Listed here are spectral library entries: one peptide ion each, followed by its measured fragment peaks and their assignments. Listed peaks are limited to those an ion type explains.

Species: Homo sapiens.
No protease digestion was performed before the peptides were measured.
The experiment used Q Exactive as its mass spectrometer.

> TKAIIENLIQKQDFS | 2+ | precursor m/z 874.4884
1495.855[1.00] "b13"
230.150[0.72] "b2"
624.299[0.63] "y5"
414.270[0.45] "b4"
996.610[0.44] "b9"
1518.798[0.43] "y13"
527.354[0.38] "b5"
1334.696[0.37] "y11"
1221.618[0.37] "y10"
752.363[0.33] "y6"
301.186[0.32] "b3"
120.081[0.26] "F immonium"
341.220[0.24] "NLI internal"
821.967[0.24] "b14^2+"
865.976[0.23] "p-17^2+"
283.176[0.21] "b3-18"
Assignment confidence: 99%

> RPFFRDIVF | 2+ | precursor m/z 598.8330
1196.657[1.00] "p"
1040.556[0.08] "y8"
819.426[0.08] "b6"
802.399[0.05] "b6-17"
1031.579[0.03] "b8"
589.826[0.03] "p-18^2+"
915.486[0.03] "b7-17"
1003.585[0.03] "a8"
932.506[0.02] "b7"
943.502[0.01] "y7"
166.086[0.01] "y1"
Assignment confidence: 99%

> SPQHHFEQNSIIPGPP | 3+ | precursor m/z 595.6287
1174.500[1.00] "b10-18"
1192.501[0.99] "b10"
1287.583[0.58] "b11-18"
213.123[0.57] "y2"
1305.599[0.43] "b11"
367.197[0.27] "y4"
1105.483[0.23] "b9"
1418.679[0.21] "b12"
991.423[0.12] "b8"
1164.520[0.11] "a10"
155.081[0.10] "PG internal"
270.145[0.09] "y3"
1087.457[0.08] "b9-18"
120.080[0.06] "F immonium"
277.118[0.05] "FE internal"
252.134[0.05] "y3-18"
587.276[0.04] "b5"
Assignment confidence: 99%